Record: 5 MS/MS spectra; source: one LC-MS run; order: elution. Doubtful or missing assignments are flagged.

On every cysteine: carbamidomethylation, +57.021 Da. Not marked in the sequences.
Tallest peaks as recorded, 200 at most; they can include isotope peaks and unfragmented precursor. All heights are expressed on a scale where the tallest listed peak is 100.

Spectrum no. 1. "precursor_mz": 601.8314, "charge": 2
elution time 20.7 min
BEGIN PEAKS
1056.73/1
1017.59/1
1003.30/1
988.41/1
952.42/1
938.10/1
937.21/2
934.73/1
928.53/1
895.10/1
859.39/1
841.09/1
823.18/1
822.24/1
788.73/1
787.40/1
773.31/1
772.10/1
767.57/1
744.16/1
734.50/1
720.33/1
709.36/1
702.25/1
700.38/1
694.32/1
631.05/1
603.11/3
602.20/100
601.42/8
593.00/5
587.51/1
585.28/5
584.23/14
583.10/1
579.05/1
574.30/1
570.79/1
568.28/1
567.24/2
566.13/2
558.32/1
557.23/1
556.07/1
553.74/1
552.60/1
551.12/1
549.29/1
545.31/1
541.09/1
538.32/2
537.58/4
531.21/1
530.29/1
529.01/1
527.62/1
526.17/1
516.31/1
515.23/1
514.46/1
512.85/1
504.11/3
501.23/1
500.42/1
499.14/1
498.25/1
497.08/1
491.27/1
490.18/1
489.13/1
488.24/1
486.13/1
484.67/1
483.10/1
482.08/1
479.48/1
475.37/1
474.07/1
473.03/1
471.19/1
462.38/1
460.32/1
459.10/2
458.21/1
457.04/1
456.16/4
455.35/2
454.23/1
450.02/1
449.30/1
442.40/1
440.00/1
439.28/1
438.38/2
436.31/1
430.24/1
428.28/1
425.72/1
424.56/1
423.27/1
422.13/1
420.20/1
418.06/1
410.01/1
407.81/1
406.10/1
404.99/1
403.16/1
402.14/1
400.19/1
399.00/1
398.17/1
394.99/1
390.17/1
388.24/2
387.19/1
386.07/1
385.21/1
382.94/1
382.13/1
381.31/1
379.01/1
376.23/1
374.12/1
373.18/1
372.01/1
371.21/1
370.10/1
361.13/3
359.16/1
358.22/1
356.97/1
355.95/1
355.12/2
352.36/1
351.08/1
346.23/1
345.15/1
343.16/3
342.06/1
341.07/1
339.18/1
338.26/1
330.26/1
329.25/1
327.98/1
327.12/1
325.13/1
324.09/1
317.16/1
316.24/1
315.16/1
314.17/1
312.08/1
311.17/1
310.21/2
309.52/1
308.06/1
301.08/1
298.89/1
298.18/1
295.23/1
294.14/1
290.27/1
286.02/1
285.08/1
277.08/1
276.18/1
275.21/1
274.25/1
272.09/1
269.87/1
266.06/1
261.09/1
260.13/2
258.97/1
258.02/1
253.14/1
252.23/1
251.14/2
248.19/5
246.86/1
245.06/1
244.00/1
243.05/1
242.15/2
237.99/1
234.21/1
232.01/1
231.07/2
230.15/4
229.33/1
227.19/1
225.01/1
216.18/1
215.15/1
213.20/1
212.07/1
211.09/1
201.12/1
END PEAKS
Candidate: unidentified

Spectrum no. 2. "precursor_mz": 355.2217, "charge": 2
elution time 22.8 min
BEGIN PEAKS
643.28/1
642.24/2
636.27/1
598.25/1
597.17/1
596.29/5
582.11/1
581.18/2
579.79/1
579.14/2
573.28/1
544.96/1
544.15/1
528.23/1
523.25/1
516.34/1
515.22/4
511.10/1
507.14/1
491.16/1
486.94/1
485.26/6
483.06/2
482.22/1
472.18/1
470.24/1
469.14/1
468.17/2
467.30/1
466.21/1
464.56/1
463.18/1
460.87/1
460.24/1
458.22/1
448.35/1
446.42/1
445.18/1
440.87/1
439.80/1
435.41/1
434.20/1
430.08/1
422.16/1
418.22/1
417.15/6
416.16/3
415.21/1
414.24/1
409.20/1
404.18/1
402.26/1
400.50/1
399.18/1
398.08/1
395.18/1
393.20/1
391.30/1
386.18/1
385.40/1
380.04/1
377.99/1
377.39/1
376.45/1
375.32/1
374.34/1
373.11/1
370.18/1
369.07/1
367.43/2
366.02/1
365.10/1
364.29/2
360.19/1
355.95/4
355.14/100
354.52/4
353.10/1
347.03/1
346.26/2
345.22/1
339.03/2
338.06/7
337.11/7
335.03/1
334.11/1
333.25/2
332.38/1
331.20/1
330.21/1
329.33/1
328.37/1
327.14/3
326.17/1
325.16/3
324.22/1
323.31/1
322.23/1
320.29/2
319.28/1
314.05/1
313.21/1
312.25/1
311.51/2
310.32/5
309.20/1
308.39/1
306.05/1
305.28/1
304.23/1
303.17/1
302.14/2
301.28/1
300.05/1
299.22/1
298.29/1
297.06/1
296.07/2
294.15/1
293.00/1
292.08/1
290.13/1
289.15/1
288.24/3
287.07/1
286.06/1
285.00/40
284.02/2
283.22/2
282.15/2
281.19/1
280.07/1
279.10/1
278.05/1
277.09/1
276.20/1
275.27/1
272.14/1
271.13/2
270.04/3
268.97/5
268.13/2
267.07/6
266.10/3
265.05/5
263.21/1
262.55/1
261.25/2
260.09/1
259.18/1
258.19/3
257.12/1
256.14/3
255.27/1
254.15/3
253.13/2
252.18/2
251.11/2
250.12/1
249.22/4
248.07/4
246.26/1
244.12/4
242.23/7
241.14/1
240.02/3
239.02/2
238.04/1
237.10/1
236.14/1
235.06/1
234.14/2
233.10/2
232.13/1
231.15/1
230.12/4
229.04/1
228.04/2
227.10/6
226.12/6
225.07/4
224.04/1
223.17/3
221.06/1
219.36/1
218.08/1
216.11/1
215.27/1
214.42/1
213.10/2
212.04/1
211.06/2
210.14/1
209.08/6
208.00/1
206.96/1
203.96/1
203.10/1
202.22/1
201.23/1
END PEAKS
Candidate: not identified

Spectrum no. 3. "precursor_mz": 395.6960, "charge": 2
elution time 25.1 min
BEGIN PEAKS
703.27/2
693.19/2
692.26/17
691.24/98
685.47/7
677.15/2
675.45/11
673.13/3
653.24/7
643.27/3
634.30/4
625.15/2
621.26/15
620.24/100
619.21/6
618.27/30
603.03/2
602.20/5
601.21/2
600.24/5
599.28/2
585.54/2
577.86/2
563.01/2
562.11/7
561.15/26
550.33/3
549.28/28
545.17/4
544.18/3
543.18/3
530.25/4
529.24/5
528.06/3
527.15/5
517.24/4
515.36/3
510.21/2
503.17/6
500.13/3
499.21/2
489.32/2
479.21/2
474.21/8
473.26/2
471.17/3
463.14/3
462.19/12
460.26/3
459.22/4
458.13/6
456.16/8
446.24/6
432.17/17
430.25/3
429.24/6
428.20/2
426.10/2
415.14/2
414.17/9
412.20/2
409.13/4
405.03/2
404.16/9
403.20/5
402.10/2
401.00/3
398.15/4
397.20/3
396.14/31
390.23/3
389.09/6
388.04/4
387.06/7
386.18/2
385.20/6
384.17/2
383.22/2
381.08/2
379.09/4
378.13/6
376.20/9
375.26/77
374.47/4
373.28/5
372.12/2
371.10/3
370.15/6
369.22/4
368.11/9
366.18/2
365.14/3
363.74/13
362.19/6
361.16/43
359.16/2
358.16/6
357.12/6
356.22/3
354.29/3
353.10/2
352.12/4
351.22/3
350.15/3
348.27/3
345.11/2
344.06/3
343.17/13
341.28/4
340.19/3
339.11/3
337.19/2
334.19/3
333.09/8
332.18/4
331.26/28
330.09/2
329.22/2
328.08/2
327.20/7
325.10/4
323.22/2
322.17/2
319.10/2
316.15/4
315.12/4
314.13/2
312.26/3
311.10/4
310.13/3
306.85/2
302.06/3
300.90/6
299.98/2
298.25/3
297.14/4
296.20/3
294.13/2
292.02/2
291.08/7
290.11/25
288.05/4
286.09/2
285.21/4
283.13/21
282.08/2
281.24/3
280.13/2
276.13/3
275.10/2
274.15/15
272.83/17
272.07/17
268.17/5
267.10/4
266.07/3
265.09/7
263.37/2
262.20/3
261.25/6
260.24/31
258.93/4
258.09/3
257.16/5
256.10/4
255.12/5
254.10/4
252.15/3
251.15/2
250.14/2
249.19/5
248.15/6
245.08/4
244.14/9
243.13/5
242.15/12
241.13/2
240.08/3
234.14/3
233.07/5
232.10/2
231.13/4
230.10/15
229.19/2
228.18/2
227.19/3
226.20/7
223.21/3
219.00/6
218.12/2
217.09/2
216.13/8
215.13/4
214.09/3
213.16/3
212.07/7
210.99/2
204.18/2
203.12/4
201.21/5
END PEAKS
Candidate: DGGWTVR 85%
Fragment matches: 230.10 (b3), 274.15 (y2), 375.26 (y3), 376.20 (y3 isotope), 517.24 (b5), 618.27 (y5), 619.21 (y5 isotope), 675.45 (y6)

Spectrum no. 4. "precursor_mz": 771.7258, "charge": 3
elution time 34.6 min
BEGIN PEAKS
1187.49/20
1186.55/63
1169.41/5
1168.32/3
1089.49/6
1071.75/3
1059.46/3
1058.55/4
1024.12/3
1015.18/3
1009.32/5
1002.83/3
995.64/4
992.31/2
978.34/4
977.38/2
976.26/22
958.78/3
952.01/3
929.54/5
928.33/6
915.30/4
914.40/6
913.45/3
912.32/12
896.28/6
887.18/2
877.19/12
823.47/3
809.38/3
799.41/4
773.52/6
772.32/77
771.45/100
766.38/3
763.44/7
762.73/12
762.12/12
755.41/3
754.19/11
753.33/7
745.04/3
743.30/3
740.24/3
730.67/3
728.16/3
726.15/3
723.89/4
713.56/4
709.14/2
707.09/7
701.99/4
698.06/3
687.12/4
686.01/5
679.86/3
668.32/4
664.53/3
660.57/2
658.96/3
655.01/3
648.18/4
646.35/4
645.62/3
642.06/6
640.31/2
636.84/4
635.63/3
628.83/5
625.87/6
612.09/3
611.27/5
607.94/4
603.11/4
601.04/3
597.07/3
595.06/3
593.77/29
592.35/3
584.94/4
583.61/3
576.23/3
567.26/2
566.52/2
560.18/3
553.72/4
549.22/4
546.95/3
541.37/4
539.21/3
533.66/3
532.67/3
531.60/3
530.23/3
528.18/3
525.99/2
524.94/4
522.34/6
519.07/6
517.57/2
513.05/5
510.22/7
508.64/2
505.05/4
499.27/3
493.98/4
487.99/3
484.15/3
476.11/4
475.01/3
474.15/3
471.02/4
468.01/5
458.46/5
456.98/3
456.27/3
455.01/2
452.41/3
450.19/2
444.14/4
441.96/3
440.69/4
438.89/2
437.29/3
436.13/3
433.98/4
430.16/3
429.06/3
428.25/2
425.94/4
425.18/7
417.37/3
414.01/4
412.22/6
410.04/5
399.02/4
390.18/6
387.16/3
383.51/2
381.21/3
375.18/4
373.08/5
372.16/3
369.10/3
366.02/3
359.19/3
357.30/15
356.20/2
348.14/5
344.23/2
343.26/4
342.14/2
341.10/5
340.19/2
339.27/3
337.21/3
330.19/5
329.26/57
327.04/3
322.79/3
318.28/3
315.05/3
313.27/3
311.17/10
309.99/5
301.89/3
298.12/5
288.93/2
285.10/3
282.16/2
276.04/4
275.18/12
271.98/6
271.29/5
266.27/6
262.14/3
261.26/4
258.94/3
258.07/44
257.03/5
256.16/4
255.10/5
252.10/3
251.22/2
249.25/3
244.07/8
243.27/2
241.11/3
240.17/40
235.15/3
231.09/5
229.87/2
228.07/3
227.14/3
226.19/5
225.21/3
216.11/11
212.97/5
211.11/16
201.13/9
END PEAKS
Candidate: none found

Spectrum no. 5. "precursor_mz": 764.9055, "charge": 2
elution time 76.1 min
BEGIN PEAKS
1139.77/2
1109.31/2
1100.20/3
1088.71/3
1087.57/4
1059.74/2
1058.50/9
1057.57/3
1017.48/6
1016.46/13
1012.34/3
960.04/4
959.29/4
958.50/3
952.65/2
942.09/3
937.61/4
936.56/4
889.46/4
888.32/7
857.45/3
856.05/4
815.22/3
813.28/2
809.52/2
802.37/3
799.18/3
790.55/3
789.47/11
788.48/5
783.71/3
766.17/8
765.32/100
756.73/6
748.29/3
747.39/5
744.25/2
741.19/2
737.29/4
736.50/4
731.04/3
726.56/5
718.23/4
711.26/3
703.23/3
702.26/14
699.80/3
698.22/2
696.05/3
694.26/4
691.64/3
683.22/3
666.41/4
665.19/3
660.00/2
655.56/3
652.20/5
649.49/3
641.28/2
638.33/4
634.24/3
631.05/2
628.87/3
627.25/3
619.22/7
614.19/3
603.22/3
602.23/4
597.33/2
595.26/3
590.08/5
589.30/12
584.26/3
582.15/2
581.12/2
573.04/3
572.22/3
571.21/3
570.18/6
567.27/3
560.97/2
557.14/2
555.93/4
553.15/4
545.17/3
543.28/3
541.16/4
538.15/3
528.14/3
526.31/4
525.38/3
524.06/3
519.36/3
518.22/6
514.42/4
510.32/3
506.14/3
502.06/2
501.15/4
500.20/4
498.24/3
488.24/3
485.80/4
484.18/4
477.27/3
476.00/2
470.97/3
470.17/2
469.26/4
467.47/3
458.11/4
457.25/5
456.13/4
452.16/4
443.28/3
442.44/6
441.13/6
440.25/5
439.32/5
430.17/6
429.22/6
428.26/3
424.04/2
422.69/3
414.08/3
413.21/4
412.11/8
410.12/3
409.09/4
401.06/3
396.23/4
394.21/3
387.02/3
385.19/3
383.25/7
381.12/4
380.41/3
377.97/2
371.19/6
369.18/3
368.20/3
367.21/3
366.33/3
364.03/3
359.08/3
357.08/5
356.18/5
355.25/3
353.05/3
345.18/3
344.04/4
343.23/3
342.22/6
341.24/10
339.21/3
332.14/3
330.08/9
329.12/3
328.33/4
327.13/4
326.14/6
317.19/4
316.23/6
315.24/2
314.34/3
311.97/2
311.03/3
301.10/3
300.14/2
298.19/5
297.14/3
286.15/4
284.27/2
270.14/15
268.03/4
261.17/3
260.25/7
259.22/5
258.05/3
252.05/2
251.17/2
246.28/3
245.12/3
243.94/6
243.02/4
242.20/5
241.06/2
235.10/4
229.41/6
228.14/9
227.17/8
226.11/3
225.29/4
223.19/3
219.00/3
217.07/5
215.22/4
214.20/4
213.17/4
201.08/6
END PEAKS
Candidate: VIEVDENGNIIWK 30% / DQIIPISNEEEIK picked at isotope +1 10%
The fragments do not clearly separate these candidates.
Fragment matches (best match): 213.17 (b2), 441.13 (b4)

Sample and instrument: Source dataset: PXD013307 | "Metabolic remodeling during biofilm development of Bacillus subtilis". The sample analysed here came from Bacillus subtilis subsp. subtilis NCIB 3610 = ATCC 6051 = DSM 10. Digestion protease: trypsin. Fragmentation type: HCD. Low-resolution MS/MS; allow 0.5 m/z on fragment masses.